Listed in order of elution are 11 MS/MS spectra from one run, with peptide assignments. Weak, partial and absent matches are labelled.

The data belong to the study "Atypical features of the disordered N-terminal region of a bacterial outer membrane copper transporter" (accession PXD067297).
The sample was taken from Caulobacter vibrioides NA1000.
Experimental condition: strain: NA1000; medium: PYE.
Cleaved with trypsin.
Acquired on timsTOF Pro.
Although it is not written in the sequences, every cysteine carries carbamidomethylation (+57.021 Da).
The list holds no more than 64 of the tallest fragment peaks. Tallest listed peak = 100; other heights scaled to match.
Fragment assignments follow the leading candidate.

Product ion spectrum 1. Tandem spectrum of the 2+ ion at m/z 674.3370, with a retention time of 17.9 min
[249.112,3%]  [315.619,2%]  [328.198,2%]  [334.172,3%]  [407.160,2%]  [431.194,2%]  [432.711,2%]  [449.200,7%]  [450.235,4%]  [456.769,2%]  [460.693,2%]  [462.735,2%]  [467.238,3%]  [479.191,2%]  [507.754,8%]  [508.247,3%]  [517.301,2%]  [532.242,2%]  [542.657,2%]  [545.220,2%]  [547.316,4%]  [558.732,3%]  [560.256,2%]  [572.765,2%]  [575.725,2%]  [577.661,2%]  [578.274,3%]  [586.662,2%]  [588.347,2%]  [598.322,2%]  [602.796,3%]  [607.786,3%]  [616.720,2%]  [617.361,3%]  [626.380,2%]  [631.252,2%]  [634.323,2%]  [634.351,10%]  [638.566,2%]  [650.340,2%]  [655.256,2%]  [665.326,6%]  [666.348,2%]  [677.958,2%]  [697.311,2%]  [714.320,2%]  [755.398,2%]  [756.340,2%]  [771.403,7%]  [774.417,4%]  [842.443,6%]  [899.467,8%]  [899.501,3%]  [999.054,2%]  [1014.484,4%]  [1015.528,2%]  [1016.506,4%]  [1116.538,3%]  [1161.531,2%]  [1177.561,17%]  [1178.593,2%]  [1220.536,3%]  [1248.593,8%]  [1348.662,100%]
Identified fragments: {"y5": 547.316, "y6": 634.351, "y7": 771.403, "y8": 842.443, "y9": 899.467, "y9^2": 450.235, "y10": 1014.484, "y10^2": 507.754, "y11": 1177.561, "y12": 1248.593, "b3": 334.172, "b4": 449.200, "b7": 714.320, "b11": 1116.538, "y3-NH3": 328.198, "b4-H2O": 431.194, "b12-H2O^2": 578.274, "parent-H2O^2": 665.326}
Best candidate: VAYDGAHSTTIGR (high)
Formula: C57H90N18O20
Monoisotopic mass: 1346.6579 Da
Mass error: +1.2 ppm
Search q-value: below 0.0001
Neutral mass: 1346.659 Da

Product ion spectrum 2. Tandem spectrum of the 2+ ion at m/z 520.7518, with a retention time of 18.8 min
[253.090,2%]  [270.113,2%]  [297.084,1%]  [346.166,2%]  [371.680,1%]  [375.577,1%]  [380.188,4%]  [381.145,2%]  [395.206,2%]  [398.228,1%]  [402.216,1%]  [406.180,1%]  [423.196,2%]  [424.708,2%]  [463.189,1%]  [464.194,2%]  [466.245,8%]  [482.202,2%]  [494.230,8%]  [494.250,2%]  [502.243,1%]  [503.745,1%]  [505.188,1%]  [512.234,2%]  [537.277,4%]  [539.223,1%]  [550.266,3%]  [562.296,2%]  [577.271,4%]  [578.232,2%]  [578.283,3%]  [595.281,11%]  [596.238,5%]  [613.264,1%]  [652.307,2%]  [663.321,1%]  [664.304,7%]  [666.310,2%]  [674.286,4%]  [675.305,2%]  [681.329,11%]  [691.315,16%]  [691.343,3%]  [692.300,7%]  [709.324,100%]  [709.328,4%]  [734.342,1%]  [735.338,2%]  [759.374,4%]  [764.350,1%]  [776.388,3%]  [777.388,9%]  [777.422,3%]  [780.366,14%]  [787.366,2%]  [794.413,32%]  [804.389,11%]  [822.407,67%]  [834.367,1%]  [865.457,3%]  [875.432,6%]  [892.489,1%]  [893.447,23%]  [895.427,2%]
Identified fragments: {"b4": 423.196, "b5": 494.230, "b6": 595.281, "b7": 709.328, "b8": 822.407, "b9": 893.447, "b6-H2O": 577.271, "b7-H2O": 691.315, "b7-NH3": 692.300, "b7-H2O^2": 346.166, "b8-H2O": 804.389, "b9-H2O": 875.432, "a7": 681.329, "a8": 794.413, "parent-NH3^2": 512.234}
Best candidate: IGDHATNIAE (high)
Formula: C43H69N13O17
Monoisotopic mass: 1039.4934 Da
Mass error: -4.2 ppm
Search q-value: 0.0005
Neutral mass: 1039.489 Da

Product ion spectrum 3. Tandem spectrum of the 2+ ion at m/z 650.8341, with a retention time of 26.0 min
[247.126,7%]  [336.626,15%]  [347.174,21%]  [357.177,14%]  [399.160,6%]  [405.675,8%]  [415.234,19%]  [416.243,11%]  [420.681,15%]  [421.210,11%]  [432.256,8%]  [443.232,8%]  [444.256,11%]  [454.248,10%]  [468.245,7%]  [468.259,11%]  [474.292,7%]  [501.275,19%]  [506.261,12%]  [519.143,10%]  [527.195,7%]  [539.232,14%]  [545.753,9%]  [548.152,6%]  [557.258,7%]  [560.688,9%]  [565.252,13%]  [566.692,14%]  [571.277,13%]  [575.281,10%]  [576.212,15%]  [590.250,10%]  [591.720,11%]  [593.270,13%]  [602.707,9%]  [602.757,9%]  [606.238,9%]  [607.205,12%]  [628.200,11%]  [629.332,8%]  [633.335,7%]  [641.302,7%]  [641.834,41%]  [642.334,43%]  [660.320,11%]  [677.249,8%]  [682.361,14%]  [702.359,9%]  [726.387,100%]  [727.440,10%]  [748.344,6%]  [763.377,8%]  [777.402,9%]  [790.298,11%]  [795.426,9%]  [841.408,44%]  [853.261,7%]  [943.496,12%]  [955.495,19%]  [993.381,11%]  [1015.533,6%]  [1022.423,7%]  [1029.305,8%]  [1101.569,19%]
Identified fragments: {"y4": 444.256, "y5": 501.275, "y6": 629.332, "y7": 726.387, "y8": 841.408, "y8^2": 421.210, "y10": 1101.569, "b3": 347.174, "b5": 575.281, "b4-NH3": 443.232, "parent-H2O^2": 641.834, "parent-H2O^2+i": 642.334}
Best candidate: QAFIDPQGPTAR (high)
Formula: C57H89N17O18
Monoisotopic mass: 1299.6571 Da
Mass error: -2.7 ppm
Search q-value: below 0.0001
Neutral mass: 1299.654 Da

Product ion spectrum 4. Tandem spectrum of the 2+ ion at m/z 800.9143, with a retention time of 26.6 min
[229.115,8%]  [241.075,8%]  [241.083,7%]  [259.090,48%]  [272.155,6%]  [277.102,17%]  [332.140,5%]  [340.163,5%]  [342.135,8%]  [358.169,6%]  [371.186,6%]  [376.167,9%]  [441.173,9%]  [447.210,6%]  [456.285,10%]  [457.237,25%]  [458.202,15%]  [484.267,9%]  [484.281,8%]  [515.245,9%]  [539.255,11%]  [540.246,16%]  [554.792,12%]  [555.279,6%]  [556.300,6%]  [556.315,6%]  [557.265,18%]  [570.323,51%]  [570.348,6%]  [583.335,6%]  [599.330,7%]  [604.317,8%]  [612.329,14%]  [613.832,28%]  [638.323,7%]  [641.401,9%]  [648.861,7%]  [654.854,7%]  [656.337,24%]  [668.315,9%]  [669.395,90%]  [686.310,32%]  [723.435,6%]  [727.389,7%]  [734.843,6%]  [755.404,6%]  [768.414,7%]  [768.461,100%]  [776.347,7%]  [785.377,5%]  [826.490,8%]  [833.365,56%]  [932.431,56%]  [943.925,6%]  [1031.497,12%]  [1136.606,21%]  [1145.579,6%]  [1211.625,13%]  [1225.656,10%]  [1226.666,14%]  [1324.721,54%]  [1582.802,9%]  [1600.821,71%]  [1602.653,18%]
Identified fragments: {"y2": 277.102, "y3": 376.167, "y4": 447.210, "y8": 776.347, "y9": 833.365, "y10": 932.431, "y11": 1031.497, "b3": 358.169, "b4": 457.237, "b5": 570.323, "b6": 669.395, "b7": 768.461, "b13": 1225.656, "b14": 1324.721, "b15^2": 727.389, "y2-H2O": 259.090, "b3-H2O": 340.163, "b12-H2O": 1136.606, "b13-H2O^2": 604.317, "a6": 641.401, "parent": 1600.821, "b13+i": 1226.666}
Best candidate: NKDVIVVGGGNTAVEE (high)
Formula: C67H113N19O26
Monoisotopic mass: 1599.8104 Da
Mass error: +2.3 ppm
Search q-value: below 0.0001
Neutral mass: 1599.814 Da

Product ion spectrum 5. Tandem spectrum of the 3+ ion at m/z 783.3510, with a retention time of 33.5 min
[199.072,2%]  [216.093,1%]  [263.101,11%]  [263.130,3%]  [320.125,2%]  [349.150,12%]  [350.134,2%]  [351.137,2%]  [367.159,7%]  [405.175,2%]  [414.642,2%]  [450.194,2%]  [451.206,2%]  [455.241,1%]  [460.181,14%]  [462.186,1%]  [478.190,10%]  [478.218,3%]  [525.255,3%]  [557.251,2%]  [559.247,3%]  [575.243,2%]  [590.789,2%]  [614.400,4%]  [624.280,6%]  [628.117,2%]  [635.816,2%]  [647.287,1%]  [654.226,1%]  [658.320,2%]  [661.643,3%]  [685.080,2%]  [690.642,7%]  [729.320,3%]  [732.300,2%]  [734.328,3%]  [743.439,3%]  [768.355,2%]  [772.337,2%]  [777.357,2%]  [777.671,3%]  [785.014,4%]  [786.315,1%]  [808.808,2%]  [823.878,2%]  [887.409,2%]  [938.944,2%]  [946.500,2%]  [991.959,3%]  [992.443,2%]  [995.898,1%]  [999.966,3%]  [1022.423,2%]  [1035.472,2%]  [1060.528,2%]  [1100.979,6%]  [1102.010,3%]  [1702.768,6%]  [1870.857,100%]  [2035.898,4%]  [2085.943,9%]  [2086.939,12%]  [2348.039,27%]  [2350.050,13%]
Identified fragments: {"y6": 614.400, "y7": 743.439, "y10": 1060.528, "y16": 1702.768, "y17^2": 887.409, "y18": 1870.857, "y19^2": 999.966, "y20": 2085.943, "y21^2": 1100.979, "y21^3": 734.328, "b2": 263.101, "b3": 350.134, "b4": 478.190, "b5": 575.243, "b4-H2O": 460.181, "b20-NH3^2": 1022.423, "parent-H2O^3": 777.357, "parent-NH3^3": 777.671, "parent": 2348.039, "internal GDF": 320.125, "internal PAGDFA": 559.247, "y20+i": 2086.939}
Best candidate: FDSQPAGDFAHDDSDEAALALR (fairly high)
Formula: C100H146N28O38
Monoisotopic mass: 2347.0353 Da
Mass error: -1.7 ppm
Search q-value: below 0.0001
Neutral mass: 2347.031 Da

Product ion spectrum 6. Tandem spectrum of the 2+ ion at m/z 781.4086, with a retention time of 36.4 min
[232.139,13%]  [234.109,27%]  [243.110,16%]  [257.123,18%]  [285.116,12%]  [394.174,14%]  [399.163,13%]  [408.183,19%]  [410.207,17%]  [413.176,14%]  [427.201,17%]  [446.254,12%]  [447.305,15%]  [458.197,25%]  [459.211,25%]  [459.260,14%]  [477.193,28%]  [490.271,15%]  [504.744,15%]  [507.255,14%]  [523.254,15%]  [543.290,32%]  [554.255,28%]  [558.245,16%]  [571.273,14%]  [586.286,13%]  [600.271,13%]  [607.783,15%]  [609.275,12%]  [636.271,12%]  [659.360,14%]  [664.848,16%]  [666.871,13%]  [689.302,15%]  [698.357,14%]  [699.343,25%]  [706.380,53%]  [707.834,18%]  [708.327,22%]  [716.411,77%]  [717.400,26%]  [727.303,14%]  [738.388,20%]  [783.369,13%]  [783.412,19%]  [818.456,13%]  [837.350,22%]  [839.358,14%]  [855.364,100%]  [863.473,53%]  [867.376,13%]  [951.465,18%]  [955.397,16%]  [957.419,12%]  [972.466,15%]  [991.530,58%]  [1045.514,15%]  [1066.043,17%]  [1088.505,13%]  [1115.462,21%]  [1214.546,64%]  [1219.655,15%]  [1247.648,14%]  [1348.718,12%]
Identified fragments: {"y2": 232.139, "y4": 459.260, "y7": 716.411, "y8": 863.473, "y9": 991.530, "b4": 458.197, "b5": 571.273, "b6": 699.343, "y12-H2O^2": 664.848, "b5-NH3": 554.255, "b9-H2O": 972.466, "a5": 543.290}
Best candidate: SQQNIQFGSLNIGR (medium)
Neutral mass: 1560.803 Da

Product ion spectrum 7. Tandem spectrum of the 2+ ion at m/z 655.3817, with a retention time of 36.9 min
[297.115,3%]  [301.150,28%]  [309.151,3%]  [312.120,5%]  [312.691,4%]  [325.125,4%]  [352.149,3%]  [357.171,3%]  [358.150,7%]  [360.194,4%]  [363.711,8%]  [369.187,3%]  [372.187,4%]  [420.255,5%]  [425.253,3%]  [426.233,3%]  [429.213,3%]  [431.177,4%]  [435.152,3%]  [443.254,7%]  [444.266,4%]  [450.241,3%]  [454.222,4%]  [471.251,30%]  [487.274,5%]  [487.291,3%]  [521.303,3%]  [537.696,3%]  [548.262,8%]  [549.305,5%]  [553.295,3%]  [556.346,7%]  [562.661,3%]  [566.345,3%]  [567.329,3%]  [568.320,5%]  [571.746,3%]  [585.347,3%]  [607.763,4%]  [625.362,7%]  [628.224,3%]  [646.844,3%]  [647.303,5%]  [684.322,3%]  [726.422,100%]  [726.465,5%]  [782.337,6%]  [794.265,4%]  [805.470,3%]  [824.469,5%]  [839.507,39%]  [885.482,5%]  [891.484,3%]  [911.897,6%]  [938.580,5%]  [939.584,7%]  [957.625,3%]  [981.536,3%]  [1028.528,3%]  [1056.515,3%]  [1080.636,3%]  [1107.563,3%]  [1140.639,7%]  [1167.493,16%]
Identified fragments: {"y3": 360.194, "y7": 726.422, "y7^2": 363.711, "y8": 839.507, "y8^2": 420.255, "y9": 938.580, "b4": 372.187, "b5": 471.251, "b5-NH3": 454.222, "internal VSN": 301.150}
Best candidate: AVSNVIPVIGANR (low)
Neutral mass: 1308.749 Da

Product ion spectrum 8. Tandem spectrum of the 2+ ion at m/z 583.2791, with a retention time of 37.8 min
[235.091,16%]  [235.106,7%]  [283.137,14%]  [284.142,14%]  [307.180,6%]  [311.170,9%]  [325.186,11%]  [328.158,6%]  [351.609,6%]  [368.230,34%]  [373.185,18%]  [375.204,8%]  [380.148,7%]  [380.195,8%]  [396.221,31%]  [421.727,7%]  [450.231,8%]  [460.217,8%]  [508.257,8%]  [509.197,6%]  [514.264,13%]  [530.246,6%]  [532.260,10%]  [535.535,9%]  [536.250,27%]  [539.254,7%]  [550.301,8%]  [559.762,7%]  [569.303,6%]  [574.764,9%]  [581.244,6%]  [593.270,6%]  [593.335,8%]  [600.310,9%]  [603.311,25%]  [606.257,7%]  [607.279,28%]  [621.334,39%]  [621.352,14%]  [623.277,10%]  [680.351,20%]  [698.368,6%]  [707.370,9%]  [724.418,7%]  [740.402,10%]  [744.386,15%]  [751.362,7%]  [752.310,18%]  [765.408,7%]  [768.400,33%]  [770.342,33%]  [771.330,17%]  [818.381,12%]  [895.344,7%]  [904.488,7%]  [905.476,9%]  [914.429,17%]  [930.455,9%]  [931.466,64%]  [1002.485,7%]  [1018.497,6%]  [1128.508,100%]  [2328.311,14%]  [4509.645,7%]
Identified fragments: {"y2": 235.091, "y6": 770.342, "b3": 283.137, "b4": 396.221, "b6": 621.334, "b7": 768.400, "b8": 931.466, "b9": 1018.497, "y3-H2O": 380.148, "b8-NH3": 914.429, "a4": 368.230, "a6": 593.335, "a7": 740.402, "parent-NH3^2": 574.764, "internal PNL": 325.186, "internal PQF": 373.185, "internal PQFY": 536.250, "internal PQFYS": 623.277}
Best candidate: APNLPQFYSE (high)
Formula: C54H76N12O17
Monoisotopic mass: 1164.5451 Da
Mass error: -1.3 ppm
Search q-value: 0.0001
Neutral mass: 1164.544 Da

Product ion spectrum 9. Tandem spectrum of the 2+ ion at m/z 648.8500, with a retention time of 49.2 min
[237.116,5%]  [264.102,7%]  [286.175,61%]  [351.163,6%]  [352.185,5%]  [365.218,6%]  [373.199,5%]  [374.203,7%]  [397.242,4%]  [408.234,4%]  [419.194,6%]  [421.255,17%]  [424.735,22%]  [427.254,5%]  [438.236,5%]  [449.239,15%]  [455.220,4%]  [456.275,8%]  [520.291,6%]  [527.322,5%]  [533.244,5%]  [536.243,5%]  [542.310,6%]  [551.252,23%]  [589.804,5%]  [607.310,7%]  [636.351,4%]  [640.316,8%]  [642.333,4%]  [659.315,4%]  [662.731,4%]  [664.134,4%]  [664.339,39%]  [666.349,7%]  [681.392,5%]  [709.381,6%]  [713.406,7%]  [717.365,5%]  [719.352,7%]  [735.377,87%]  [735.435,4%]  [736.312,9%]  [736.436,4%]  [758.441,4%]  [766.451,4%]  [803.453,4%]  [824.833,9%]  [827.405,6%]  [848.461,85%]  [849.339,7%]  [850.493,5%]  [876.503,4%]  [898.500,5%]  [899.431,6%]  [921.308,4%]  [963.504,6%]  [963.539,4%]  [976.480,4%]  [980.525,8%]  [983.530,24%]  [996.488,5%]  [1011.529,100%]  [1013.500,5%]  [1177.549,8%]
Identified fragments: {"y3": 286.175, "y4": 449.239, "b5": 551.252, "b6": 664.339, "b7": 735.377, "b8": 848.461, "b8^2": 424.735, "b9": 1011.529, "b5-H2O": 533.244, "b7-H2O": 717.365, "a9": 983.530}
Best candidate: NHAIDLALYPLG (fairly high)
Formula: C60H93N15O17
Monoisotopic mass: 1295.6874 Da
Mass error: -1.5 ppm
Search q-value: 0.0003
Neutral mass: 1295.685 Da

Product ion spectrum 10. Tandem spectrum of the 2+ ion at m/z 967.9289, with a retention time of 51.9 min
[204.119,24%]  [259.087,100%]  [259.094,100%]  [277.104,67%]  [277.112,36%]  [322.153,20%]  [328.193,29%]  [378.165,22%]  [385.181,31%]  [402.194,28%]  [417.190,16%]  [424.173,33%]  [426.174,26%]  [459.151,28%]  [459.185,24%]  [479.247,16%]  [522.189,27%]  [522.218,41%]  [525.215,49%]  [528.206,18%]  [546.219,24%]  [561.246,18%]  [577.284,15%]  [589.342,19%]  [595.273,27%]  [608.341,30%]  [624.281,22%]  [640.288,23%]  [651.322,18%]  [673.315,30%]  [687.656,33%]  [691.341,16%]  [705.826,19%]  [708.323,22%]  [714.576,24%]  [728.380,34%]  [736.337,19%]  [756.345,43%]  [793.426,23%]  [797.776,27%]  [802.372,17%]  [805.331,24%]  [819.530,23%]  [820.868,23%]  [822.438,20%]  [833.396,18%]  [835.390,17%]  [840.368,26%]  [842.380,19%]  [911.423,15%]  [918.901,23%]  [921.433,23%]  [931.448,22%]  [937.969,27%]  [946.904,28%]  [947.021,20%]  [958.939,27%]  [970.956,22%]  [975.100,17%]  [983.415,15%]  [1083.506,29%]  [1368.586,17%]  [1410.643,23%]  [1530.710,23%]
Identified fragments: {"y2": 277.104, "y3": 424.173, "y4": 525.215, "y5": 624.281, "b7": 840.368, "b12": 1410.643, "y2-H2O": 259.094, "b4-H2O": 459.185, "b5-H2O": 546.219, "parent-H2O^2": 958.939, "internal TFE": 378.165}
Best candidate: ESPYSLYDQDLVTFEE (fairly high)
Formula: C87H123N17O33
Monoisotopic mass: 1933.8469 Da
Mass error: -1.9 ppm
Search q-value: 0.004
Neutral mass: 1933.843 Da

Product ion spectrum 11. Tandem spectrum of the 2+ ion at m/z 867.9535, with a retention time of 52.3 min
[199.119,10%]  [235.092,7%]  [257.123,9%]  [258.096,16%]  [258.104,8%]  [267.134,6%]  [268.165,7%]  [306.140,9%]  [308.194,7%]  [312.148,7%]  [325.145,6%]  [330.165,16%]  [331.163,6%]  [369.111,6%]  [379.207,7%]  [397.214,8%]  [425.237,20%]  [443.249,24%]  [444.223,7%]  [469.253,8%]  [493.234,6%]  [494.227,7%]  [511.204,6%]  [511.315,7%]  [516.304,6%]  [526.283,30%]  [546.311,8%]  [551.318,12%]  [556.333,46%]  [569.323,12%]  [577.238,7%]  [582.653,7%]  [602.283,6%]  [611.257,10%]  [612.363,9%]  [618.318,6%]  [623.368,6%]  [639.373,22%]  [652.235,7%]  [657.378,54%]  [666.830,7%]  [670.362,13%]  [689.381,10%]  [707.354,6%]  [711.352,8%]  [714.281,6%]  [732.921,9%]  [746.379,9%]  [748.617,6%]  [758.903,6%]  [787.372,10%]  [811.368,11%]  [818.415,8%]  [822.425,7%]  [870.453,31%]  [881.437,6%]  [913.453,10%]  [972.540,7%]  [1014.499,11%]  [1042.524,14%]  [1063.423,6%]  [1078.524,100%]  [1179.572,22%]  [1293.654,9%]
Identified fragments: {"y2": 235.092, "y6": 611.257, "y8": 811.368, "y11": 1078.524, "y12": 1179.572, "b3": 330.165, "b4": 443.249, "b5": 556.333, "b6": 657.378, "b4-H2O": 425.237, "b6-H2O": 639.373, "internal PGL": 268.165}
Best candidate: DLTILTPGLTVTSTSSE (fairly high)
Formula: C74H127N17O30
Monoisotopic mass: 1733.8935 Da
Mass error: -0.6 ppm
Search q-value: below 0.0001
Neutral mass: 1733.892 Da